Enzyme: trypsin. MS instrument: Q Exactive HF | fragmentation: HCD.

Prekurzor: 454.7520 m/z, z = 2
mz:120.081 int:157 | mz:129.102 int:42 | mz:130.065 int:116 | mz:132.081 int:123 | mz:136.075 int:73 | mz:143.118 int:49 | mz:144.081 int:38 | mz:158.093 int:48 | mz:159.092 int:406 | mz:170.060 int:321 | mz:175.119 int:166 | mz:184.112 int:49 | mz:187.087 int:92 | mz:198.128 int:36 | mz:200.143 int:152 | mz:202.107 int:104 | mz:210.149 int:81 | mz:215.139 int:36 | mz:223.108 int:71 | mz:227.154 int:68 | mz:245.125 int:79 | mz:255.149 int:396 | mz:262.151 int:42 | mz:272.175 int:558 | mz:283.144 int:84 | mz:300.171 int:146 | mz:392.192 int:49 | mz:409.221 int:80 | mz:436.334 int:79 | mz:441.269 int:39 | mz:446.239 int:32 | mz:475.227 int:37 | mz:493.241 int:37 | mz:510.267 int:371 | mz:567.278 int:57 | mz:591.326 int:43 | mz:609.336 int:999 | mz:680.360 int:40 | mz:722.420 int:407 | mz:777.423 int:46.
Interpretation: WLVTFSR, probability 99%
PTMs: none | Chemical formula: C44H65N11O10 | Precursor error: -2.4 ppm | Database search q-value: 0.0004 | Neutral mass: 907.489 Da | Stretches of unproven order: none
What each peak is:
120.08,imm(F)
158.09,y1-17
159.09,imm(W)
175.12,y1
245.13,y2-17
262.15,y2
272.18,a2
300.17,b2
392.19,y3-17
409.22,y3
446.24,prec-17^2
493.24,y4-17
510.27,y4
591.33,y5-18
609.34,y5
722.42,y6